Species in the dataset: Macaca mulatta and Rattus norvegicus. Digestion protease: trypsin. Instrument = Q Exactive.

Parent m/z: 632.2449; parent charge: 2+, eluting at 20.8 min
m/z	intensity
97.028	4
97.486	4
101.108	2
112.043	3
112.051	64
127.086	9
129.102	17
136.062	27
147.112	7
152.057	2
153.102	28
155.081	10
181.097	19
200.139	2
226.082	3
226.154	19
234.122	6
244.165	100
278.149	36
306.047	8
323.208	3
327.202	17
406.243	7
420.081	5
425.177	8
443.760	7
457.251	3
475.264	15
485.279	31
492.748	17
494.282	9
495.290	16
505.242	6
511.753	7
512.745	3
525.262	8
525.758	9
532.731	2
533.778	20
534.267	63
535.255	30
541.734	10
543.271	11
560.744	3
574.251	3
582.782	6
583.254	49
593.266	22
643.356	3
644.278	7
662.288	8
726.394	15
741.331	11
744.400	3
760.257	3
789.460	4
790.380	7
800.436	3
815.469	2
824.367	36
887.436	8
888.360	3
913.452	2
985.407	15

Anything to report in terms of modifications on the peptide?
Yes, the following: phosphorylation on T1, phosphorylation on S5 and phosphorylation on T8.

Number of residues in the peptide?
Its length is 10 residues.

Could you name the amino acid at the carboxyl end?
Lysine, i.e. K.

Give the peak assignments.
mz,ion
147.112,y1
244.165,y2
425.177,y3
593.266,y5
760.257,y6
888.360,y7
985.407,y8
541.734,y9(2+)
129.102,y1-H2O
226.154,y2-H2O
327.202,y3-H3PO4
495.290,y5-H3PO4
662.288,y6-H3PO4
790.380,y7-H3PO4
887.436,y8-H3PO4
492.748,y9-H3PO4(2+)
532.731,y9-H2O(2+)
181.097,b2-H3PO4
278.149,b3-H3PO4
406.243,b4-H3PO4
741.331,b7-H3PO4
583.254,prec-H3PO4(2+)
323.208,internal PPK
101.108,imm(K)

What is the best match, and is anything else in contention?
T[Phospho]PPKS[Phospho]PAT[Phospho]PK
Confidence in the match: very high